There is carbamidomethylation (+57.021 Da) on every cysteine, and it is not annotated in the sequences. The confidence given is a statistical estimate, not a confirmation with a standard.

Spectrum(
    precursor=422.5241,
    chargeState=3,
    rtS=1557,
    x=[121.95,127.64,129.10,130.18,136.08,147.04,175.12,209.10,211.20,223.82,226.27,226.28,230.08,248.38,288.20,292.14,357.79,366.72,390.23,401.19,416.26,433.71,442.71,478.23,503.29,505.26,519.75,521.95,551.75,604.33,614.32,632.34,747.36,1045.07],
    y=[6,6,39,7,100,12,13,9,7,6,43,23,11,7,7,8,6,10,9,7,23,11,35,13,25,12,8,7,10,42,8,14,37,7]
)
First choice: YM(ox)AHDESGALR
Posterior probability: 0.99
Calculated monoisotopic mass: 1264.5506 Da
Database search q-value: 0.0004
Precursor neutral mass: 1264.550 Da
Order not shown by the fragments: G8-A9
Marked peaks: 136.08 = imm. Y, 175.12 = y1, 209.10 = AH internal, 288.20 = y2, 401.19 = parent-64^3+, 416.26 = y4, 433.71 = y8-18^2+, 442.71 = y8^2+, 478.23 = y9^2+, 503.29 = y5, 519.75 = y10-64^2+, 551.75 = y10^2+, 614.32 = y6-18, 632.34 = y6, 747.36 = y7

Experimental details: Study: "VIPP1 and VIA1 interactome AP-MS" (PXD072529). Species in the dataset: Synechocystis sp. PCC 6803 and Chlamydomonas reinhardtii. The sample: extract: co-immunoprecipitation eluate, in-gel trypsin digest. The enzyme used for digestion was trypsin. Fragmentation used: HCD.